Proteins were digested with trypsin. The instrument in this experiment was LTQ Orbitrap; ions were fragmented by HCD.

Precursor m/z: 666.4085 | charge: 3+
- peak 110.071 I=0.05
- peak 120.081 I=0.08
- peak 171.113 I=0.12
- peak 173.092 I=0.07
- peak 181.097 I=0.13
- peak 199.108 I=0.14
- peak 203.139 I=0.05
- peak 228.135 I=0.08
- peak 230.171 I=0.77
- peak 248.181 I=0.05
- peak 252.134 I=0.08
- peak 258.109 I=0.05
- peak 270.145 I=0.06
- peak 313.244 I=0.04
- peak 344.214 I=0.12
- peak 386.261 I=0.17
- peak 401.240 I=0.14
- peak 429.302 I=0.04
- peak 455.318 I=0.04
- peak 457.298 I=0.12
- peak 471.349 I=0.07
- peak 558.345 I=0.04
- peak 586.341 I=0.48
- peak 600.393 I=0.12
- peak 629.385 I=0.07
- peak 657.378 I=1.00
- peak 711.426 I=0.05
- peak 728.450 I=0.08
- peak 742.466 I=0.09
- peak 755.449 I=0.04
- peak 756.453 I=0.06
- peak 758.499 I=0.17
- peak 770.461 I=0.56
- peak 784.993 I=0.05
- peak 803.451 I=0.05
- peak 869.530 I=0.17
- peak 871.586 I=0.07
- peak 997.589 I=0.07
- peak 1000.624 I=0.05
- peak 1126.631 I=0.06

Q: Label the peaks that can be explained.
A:
* 171.113 = int PT-CO
* 173.092 = int TA
* 181.097 = int PT-H2O
* 199.108 = int PT
* 203.139 = y2
* 228.135 = int VQ
* 230.171 = tag ion
* 252.134 = int PTA-H2O
* 258.109 = int QE
* 270.145 = int PTA
* 344.214 = b1
* 401.240 = y4
* 429.302 = a2
* 455.318 = int K(+229.16)P
* 457.298 = b2
* 471.349 = int IK(+229.16)
* 558.345 = a3
* 586.341 = b3
* 600.393 = int EIK(+229.16)
* 629.385 = a4
* 657.378 = b4
* 728.450 = int QEIK(+229.16)
* 742.466 = a5
* 758.499 = y5
* 770.461 = b5
* 869.530 = b6
* 871.586 = y6
* 997.589 = b7
* 1000.624 = y7
* 1126.631 = b8

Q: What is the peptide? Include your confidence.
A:
* (+229.16)-NLEAIVQEIK(+229.16)PTAL - very high

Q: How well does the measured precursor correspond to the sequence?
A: Against the calculated m/z of 666.4064, the error is +3.1 ppm.

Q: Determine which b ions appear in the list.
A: b1, b2, b3, b4, b5, b6, b7 and b8.

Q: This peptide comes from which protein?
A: NADP-dependent malic enzyme (ME1, P48163), residues 363 to 376.